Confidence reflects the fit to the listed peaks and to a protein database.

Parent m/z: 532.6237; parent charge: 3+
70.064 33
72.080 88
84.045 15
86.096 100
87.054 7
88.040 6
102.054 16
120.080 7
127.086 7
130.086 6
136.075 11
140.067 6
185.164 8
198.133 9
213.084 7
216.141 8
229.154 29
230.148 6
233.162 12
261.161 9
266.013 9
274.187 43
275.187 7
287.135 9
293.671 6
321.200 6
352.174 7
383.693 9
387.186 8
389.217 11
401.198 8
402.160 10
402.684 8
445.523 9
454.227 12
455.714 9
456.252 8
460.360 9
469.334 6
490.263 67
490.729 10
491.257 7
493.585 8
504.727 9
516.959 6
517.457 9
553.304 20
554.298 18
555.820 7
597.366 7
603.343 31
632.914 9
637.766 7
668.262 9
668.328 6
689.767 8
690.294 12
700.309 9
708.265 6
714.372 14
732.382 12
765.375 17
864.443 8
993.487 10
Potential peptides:
1) VPLDQPDVEITDVR | 90%
Modified residues: none; Calculated monoisotopic mass: 1594.8203 Da; Share of listed intensity explained: 55%; Cleavages seen: 7 of 13; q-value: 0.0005; Measured neutral mass: 1594.849 Da; Residues the ladder does not order: V1-Q5, P6-D7, V13-R14
Fragment ions:
| m/z | ion |
|---|---|
| 274.187 | y2 |
| 389.217 | y3 |
| 490.263 | y4 |
| 603.343 | y5 |
| 732.382 | y6 |
| 553.304 | b5 |
| 765.375 | b7 |
| 864.443 | b8 |
| 993.487 | b9 |
| 714.372 | y6-H2O |
| 454.227 | PLDQ internal |
| 70.064 | Imm-P |
| 72.080 | Imm-V |
| 84.045 | Imm-E-H2O |
| 86.096 | Imm-L/I |
| 88.040 | Imm-D |
| 102.054 | Imm-E |

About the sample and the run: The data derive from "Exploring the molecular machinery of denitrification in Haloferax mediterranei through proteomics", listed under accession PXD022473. The sample originates from Haloferax mediterranei ATCC 33500. Recorded for this sample: strain: R-4 (ATCC 33500); material: membrane fraction (detergent micelles); genotype: wild type; treatment: anaerobic with 50 mM nitrate (denitrifying); time: 6 days anaerobic incubation; medium: 20% salt water with 0.5% yeast extract; extract: Triton X-100 solubilised membrane proteins; method: reversed-phase peptide LC, positive ESI QTOF, Auto MS/MS. The digest was prepared with trypsin. Fragmentation | CID.